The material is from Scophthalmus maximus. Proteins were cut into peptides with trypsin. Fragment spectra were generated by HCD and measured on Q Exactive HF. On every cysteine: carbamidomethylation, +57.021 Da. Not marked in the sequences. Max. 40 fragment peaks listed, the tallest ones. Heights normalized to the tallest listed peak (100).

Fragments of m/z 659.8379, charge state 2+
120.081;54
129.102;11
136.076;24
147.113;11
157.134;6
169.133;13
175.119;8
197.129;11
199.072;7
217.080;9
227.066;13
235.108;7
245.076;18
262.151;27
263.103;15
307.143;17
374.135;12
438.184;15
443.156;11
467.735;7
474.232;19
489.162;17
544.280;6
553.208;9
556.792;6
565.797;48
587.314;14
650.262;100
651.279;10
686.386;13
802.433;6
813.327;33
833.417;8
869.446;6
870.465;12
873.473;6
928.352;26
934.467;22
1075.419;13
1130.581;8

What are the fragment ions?
175.119: y1+ +R
262.151: y2+ +S
474.232: y4+ +PD
587.314: y5+ +L
686.386: y6+ +V
833.417: y7+ +M[+15.9949]
934.467: y8+ +T
467.735: y8++
1130.581: y10+ +PV
565.797: y10++
870.465: y8-CH4SO+
556.792: y10-H2O++
544.280: internal PVTM[+15.9949]V

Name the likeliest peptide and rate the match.
STPVTM[+15.9949]VLPDSR - 0.99
Probably co-isolated: EDFDYPDMCK (2+, m/z 660.25): y1+ 147.113, b2+ 245.076, y2+ 307.143, y3+ 438.184, y4+ 553.208, y5+ 650.262, y6+ 813.327, y7+ 928.352, y8+ 1075.419